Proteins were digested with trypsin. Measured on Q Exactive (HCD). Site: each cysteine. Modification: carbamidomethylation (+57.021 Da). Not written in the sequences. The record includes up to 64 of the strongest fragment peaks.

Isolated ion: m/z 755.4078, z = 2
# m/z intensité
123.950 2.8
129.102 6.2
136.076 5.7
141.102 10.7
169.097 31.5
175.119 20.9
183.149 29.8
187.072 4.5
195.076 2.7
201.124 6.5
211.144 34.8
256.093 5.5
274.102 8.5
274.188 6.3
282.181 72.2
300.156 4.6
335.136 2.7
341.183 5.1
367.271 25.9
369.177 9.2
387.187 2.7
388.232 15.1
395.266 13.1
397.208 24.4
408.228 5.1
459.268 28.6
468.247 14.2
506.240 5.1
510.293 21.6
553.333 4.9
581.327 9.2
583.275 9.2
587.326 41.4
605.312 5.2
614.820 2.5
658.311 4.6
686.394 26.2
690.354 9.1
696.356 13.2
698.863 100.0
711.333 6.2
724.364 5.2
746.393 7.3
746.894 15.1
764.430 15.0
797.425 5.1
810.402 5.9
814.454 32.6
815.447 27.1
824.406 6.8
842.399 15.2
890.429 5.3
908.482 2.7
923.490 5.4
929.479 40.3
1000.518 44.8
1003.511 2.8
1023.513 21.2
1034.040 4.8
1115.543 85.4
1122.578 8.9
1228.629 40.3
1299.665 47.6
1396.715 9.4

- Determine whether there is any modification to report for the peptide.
  No modification to report.

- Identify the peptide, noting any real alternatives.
  LPALDADQVQANVR
Confidence: confident, 99%
Other contenders: none

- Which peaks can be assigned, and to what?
  141.102 -> internal PA-CO | 169.097 -> internal PA | 175.119 -> y1 | 183.149 -> a2 | 187.072 -> internal DA | 211.144 -> b2 | 274.188 -> y2 | 282.181 -> b3 | 300.156 -> internal ALD | 367.271 -> a4 | 388.232 -> y3 | 395.266 -> b4 | 397.208 -> internal PALD | 459.268 -> y4 | 468.247 -> internal PALDA | 510.293 -> b5 | 553.333 -> a6 | 581.327 -> b6 | 583.275 -> internal PALDAD | 587.326 -> y5 | 614.820 -> y11 2+ | 686.394 -> y6 | 690.354 -> y13-NH3 2+ | 696.356 -> b7 | 698.863 -> y13 2+ | 746.393 -> parent-H2O 2+ | 746.894 -> parent-NH3 2+ | 797.425 -> y7-NH3 | 814.454 -> y7 | 923.490 -> b9 | 929.479 -> y8 | 1000.518 -> y9 | 1115.543 -> y10 | 1122.578 -> b11 | 1228.629 -> y11 | 1299.665 -> y12 | 1396.715 -> y13

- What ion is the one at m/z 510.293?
  The ion at m/z 510.293 is b5, corresponding to the first 5 residues (LPALD), charge 1+.